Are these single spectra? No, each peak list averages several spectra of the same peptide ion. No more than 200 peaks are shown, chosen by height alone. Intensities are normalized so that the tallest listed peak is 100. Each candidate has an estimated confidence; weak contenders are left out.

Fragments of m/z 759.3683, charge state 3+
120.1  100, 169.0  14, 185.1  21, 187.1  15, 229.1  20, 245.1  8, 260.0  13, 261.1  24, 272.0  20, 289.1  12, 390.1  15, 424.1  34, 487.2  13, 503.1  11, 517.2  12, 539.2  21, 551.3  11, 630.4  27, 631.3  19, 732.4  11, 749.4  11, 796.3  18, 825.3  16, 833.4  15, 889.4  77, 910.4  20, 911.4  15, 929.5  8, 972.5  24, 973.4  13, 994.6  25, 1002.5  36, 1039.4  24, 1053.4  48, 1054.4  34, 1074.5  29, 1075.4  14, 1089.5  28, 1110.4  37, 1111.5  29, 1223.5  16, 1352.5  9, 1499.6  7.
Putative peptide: KC[Carbamidomethyl]VELFFEIAENKEDYNK (confident)
Formula: C102H154N24O33S; Intensity explained: 59%
Matched peaks: 120.1 [immonium F]; 261.1 [y2]; 272.0 [b2-17]; 289.1 [b2]; 424.1 [y3]; 517.2 [b4]; 539.2 [y4]; 630.4 [b5]; 749.4 [a6]; 796.3 [y6]; 910.4 [y7]; 911.4 [y7 isotope]; 994.6 [y16^2]; 1039.4 [y8]; 1053.4 [b8]; 1054.4 [b8 isotope]; 1074.5 [y17^2]; 1110.4 [y9]; 1111.5 [y9 isotope]; 1223.5 [y10]; 1352.5 [y11]; 1499.6 [y12]

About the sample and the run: The sample originates from Zea mays. These are HCD spectra. Low-resolution MS/MS; allow 0.5 m/z on fragment masses.